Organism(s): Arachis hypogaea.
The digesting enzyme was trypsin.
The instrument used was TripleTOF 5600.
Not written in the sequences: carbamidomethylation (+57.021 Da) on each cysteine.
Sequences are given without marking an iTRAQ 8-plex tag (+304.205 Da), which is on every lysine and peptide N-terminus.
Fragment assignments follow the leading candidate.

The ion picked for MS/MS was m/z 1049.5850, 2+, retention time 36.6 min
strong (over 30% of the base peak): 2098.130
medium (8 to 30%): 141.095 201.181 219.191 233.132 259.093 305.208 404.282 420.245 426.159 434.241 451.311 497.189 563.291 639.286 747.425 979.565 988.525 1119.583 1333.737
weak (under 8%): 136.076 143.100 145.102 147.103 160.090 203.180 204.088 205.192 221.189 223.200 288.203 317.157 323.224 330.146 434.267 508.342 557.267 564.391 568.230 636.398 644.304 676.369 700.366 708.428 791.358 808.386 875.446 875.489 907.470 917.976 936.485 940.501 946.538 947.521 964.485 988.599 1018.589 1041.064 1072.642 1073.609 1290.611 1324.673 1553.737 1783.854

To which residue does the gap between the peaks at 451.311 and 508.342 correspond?
The separation is 57.031, consistent with glycine (G) at residue mass 57.021.

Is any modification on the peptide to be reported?
No modifications to list.

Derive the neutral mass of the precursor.
Evaluating 2 × (m/z − 1.00728) gives 2097.155 Da.

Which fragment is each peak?
y1 (451.311), y2 (508.342), y3 (636.398), y6 (979.565), b2 (563.291), b3 (676.369), b4 (747.425), b5 (875.489), b7 (1119.583), b9 (1333.737), precursor-17^2+ (1041.064)

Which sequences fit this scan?
EELAQLMTLEQGK (0.99)

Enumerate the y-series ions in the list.
y1, y2, y3 and y6.

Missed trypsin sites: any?
No, none.

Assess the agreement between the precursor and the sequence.
Calc. m/z 1049.5873, error -2.2 ppm.

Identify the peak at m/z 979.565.
The annotation at m/z 979.565 is y6, which stands for the last 6 residues (TLEQGK), charge 1+.